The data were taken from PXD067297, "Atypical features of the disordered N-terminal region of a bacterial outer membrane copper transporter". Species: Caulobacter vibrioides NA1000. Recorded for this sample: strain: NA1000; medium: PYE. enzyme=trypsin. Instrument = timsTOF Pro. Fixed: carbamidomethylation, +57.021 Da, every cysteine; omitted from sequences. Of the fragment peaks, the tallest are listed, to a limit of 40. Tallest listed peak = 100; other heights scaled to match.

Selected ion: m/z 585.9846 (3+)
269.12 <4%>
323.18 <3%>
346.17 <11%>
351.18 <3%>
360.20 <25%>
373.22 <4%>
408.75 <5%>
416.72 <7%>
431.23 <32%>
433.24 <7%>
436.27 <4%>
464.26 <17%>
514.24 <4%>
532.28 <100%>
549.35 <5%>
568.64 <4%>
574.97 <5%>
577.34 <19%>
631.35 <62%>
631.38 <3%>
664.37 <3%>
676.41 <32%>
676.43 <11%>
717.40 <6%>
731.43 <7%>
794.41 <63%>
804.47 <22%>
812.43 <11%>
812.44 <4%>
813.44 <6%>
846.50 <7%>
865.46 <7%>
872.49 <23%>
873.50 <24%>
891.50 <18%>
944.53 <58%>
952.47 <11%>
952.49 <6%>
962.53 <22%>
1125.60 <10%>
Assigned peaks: y3 = 360.20, y4 = 431.23, y5 = 532.28, y6 = 631.35, y7 = 794.41, y8 = 865.46, y9 = 952.49, b4 = 351.18, b5 = 464.26, b6 = 577.34, b7 = 676.41, b8 = 804.47, b9 = 891.50, b10 = 962.53, b11 = 1125.60, b9-H2O = 873.50, b10-H2O = 944.53, a4 = 323.18
Hits: {"AAAHLIVQSAYVTAGQR": "very strong, 99%"}
Molecular formula: C77H126N24O23
Theoretical neutral mass: 1754.9428 Da
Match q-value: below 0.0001
Neutral mass: 1754.932 Da